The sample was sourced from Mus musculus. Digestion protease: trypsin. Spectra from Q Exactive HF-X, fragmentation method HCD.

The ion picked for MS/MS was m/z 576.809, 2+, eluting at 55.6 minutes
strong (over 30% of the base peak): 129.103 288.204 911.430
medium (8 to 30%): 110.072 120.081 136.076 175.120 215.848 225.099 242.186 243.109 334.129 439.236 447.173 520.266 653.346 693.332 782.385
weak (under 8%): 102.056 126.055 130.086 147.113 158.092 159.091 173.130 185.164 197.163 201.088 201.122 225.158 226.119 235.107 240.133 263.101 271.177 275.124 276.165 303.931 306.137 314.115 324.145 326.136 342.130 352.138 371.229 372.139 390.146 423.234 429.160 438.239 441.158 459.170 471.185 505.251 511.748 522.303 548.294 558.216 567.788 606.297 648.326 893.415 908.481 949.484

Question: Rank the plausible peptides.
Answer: LKEEMVTFR (99%)

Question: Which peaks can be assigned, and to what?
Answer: 102.056: imm(E) | 120.081: imm(F) | 158.092: y1-NH3 | 175.120: y1 | 225.158: b2-NH3 | 242.186: b2 | 371.229: b3 | 423.234: y3 | 511.748: y8-NH3^2+ | 520.266: y8^2+ | 522.303: y4 | 653.346: y5 | 782.385: y6 | 893.415: y7-H2O | 911.430: y7

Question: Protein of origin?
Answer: Sulfate transporter (Slc26a2, Q62273), residues 621 to 629.

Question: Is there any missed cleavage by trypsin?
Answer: Yes, 1; the enzyme did not cut after K2.

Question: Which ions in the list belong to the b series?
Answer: b2 and b3.

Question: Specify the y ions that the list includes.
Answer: y1, y3, y4, y5, y6, y7 and y8.